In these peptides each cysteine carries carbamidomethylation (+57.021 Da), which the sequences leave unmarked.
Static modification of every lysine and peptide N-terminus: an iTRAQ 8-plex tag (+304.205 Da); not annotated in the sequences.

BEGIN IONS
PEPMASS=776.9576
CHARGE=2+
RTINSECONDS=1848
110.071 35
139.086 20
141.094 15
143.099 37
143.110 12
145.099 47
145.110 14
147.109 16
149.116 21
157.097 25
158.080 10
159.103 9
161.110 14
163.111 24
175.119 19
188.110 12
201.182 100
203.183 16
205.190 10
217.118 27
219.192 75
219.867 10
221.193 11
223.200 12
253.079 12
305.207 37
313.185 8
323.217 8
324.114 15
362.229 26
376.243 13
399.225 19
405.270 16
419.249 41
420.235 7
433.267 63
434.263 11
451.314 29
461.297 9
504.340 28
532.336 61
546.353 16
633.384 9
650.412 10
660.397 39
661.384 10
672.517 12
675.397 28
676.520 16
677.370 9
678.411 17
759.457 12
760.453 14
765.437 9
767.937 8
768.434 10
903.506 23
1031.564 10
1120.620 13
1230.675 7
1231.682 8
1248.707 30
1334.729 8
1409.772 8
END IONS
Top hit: QLELDQAK
P(correct): 99%
Modified residues: only the fixed ones
Chemical formula: C54[13C]14H117N17[15N]2O21
Matched intensity: 18%
Bond coverage: 7 of 7
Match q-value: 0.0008
Protein match: Dynactin subunit 1 (C7M84_021402, A0A3R7NEH5)
Location: 292-299
Taxon: Penaeus vannamei
Residues the ladder does not order: none
Fragment annotation: a1 (405.270), b1 (433.267), y1 (451.314), y2-H2O (504.340), b2 (546.353), y3-NH3 (633.384), y3 (650.412), b3 (675.397), y4 (765.437), b5 (903.506), b6 (1031.564)

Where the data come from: Taxon: Penaeus vannamei. The peptides result from digestion with trypsin. The instrument was Q Exactive HF.